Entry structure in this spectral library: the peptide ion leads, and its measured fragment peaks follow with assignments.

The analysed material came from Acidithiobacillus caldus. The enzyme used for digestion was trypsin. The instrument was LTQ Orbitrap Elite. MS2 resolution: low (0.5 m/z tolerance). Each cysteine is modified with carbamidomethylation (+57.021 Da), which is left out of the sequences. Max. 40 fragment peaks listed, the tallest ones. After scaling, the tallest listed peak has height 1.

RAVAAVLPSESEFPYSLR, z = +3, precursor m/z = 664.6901
- 313.2 = 0.086
- 391.7 = 0.140 <y6^2>
- 412.3 = 0.083
- 460.4 = 0.065
- 488.8 = 0.082 <b10-18^2>
- 512.3 = 0.067
- 541.3 = 0.135 <b11^2>
- 553.8 = 0.077
- 554.3 = 0.114
- 568.4 = 0.302 <b6>
- 596.9 = 0.255 <b12-18^2>
- 605.9 = 0.380 <b12^2>
- 633.3 = 0.787
- 635.4 = 0.642 <y5>
- 647.4 = 0.239 <y11-18^2>
- 647.8 = 0.158
- 656.4 = 0.569 <y11^2>
- 656.9 = 0.176
- 681.5 = 1.000 <b7>
- 712.9 = 0.072 <y12^2>
- 716.5 = 0.221
- 782.5 = 0.796 <y6>
- 783.5 = 0.167 <y6+i>
- 787.5 = 0.168
- 791.4 = 0.140
- 809.5 = 0.067 <b15^2>
- 853.0 = 0.068 <b16^2>
- 906.5 = 0.085
- 907.5 = 0.115
- 908.4 = 0.065
- 909.5 = 0.100 <b17^2 or y17-18^2>
- 910.0 = 0.082
- 911.5 = 0.133 <y7>
- 916.5 = 0.283
- 917.6 = 0.126
- 998.5 = 0.141 <y8>
- 1015.6 = 0.114
- 1128.6 = 0.099
- 1181.6 = 0.099
- 1210.7 = 0.071 <b12>
Confidence: secure, 99%

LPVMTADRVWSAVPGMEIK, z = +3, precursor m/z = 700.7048
- 310.2 = 0.099 <b3>
- 337.7 = 0.081 <y6^2>
- 461.3 = 0.099
- 532.3 = 0.108
- 571.3 = 0.119
- 585.4 = 0.117 <b10^2 or a6>
- 598.9 = 0.083
- 607.8 = 0.131
- 608.4 = 0.101
- 657.4 = 0.167
- 663.1 = 0.306 <y18^3>
- 663.4 = 0.238
- 663.8 = 0.285
- 674.4 = 1.000 <y6>
- 675.4 = 0.330 <y6+i>
- 683.4 = 0.160
- 692.5 = 0.154
- 713.9 = 0.106 <b13^2>
- 744.4 = 0.078 <y13^2>
- 773.5 = 0.219 <y7>
- 774.5 = 0.106 <y7+i>
- 780.0 = 0.177 <y14^2>
- 780.5 = 0.185
- 793.0 = 0.101
- 830.5 = 0.334 <y15^2>
- 831.0 = 0.248
- 831.5 = 0.120
- 887.6 = 0.086
- 896.1 = 0.418 <y16^2>
- 896.5 = 0.659
- 897.0 = 0.281
- 931.6 = 0.141 <y9>
- 937.5 = 0.087
- 945.6 = 0.296 <y17^2>
- 946.1 = 0.604
- 946.6 = 0.184
- 984.6 = 0.076
- 994.1 = 0.134 <y18^2>
- 994.6 = 0.118
- 1117.7 = 0.077 <y10>
Confidence: secure, 99%

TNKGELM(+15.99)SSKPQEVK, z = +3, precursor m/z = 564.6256
- 216.1 = 0.069 <b2>
- 226.1 = 0.093
- 228.2 = 0.058 <y2-18>
- 246.2 = 0.748 <y2>
- 252.1 = 0.126 <y4^2>
- 431.2 = 0.072
- 480.3 = 0.089
- 493.0 = 0.100
- 493.3 = 0.126 <y13^3>
- 537.7 = 0.249
- 543.3 = 0.746
- 543.7 = 0.846
- 544.0 = 0.357
- 550.0 = 0.276
- 553.0 = 0.232
- 553.3 = 0.237
- 600.4 = 0.383 <y5>
- 642.9 = 0.171
- 643.4 = 0.194 <b6>
- 657.5 = 0.109
- 674.9 = 1.000 <y12^2>
- 675.4 = 0.805
- 675.9 = 0.274
- 723.9 = 0.738 <b13^2>
- 724.4 = 0.383
- 739.0 = 0.855 <y13^2>
- 739.5 = 0.724
- 740.0 = 0.330
- 773.5 = 0.132 <b14^2>
- 790.5 = 0.079 <b7>
- 801.5 = 0.074
- 875.5 = 0.199
- 876.5 = 0.189
- 877.5 = 0.075
- 881.5 = 0.427
- 882.5 = 0.673
- 883.5 = 0.250
- 980.6 = 0.077
- 989.7 = 0.125
- 990.6 = 0.219
Confidence: secure, 99%

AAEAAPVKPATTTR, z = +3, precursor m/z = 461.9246
- 143.0 = 0.065 <b2>
- 199.2 = 0.056
- 201.1 = 0.015
- 227.1 = 0.050
- 261.1 = 0.012
- 262.1 = 0.013
- 272.1 = 0.071 <b3>
- 315.2 = 0.011
- 323.7 = 0.065 <y6^2>
- 324.2 = 0.057
- 325.2 = 0.041
- 343.2 = 0.065 <b4>
- 402.6 = 0.062
- 408.6 = 0.085
- 414.3 = 0.333 <b5>
- 414.6 = 0.074
- 414.9 = 0.073
- 452.3 = 0.132
- 452.8 = 0.063
- 485.8 = 1.000 <y9^2>
- 486.3 = 0.469
- 521.4 = 0.255 <y10^2>
- 521.9 = 0.137
- 547.8 = 0.031 <y11-18^2>
- 556.9 = 0.606 <y11^2>
- 557.4 = 0.251
- 557.8 = 0.016
- 612.5 = 0.076 <y12-18^2>
- 612.9 = 0.050
- 621.4 = 0.752 <y12^2>
- 621.9 = 0.516
- 646.4 = 0.053 <y6>
- 657.0 = 0.055 <y13^2>
- 694.4 = 0.053
- 695.4 = 0.170
- 696.4 = 0.088
- 722.4 = 0.021
- 738.6 = 0.019
- 774.6 = 0.011 <y7>
Confidence: secure, 99%

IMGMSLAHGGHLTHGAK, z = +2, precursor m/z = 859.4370
- 412.3 = 0.116 <y4>
- 513.4 = 0.151 <y5>
- 555.4 = 0.146
- 600.4 = 0.110
- 626.5 = 0.176 <y6>
- 643.4 = 0.130 <y13^2>
- 728.5 = 0.130 <y15-18^2>
- 731.5 = 0.196
- 737.5 = 0.341 <y15^2>
- 738.0 = 0.348
- 751.0 = 0.252 <b15^2>
- 786.5 = 0.404 <b16^2>
- 787.0 = 0.537
- 787.5 = 0.302
- 795.5 = 0.389
- 796.0 = 0.418
- 839.0 = 1.000
- 841.5 = 0.589 <b8>
- 842.5 = 0.450
- 850.5 = 0.957 <parent-18^2>
- 851.0 = 0.670
- 851.5 = 0.459
- 877.6 = 0.782 <y9>
- 898.5 = 0.109 <b9>
- 902.6 = 0.119
- 955.5 = 0.105 <b10>
- 996.6 = 0.108 <y10-18>
- 1014.6 = 0.716 <y10>
- 1015.6 = 0.374 <y10+i>
- 1016.6 = 0.087
- 1085.7 = 0.556 <y11>
- 1086.7 = 0.237 <y11+i>
- 1092.6 = 0.176 <b11>
- 1093.6 = 0.086 <b11+i>
- 1198.7 = 0.113 <y12>
- 1205.8 = 0.296 <b12>
- 1206.8 = 0.126 <b12+i>
- 1288.7 = 0.106 <b13-18>
- 1306.7 = 0.096 <b13>
- 1443.8 = 0.107 <b14>
Confidence: secure, 99%